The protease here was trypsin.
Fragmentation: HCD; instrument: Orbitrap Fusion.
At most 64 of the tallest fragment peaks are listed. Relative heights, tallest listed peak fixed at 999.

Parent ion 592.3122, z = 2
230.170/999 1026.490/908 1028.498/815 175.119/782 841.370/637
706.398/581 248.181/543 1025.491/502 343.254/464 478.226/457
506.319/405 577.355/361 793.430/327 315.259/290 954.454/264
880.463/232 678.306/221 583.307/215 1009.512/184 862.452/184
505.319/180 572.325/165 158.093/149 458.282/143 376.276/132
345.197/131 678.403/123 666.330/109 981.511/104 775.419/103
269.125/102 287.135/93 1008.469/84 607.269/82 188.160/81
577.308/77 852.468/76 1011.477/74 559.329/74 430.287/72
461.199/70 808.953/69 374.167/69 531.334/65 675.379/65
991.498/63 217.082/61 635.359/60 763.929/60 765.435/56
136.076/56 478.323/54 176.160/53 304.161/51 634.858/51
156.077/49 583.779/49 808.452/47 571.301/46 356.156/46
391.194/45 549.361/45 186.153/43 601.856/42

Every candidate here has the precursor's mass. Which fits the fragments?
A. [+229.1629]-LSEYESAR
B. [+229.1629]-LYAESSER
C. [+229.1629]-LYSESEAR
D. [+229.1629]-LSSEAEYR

Option B, [+229.1629]-LYAESSER.

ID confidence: 0.99
Marked peaks: 136.076 -> imm(Y), 158.093 -> y1-17, 175.119 -> y1, 217.082 -> internal ES, 230.170 -> cleaved tag, 287.135 -> y2-17, 304.161 -> y2, 315.259 -> a1, 343.254 -> b1, 374.167 -> y3-17, 391.194 -> y3, 461.199 -> y4-17, 478.226 -> y4, 478.323 -> a2, 506.319 -> b2, 549.361 -> a3, 577.355 -> b3, 583.307 -> precursor-18^2+, 607.269 -> y5, 678.306 -> y6, 678.403 -> a4, 706.398 -> b4, 765.435 -> a5, 775.419 -> b5-18, 793.430 -> b5, 841.370 -> y7, 852.468 -> a6, 862.452 -> b6-18, 880.463 -> b6, 981.511 -> a7, 991.498 -> b7-18, 1009.512 -> b7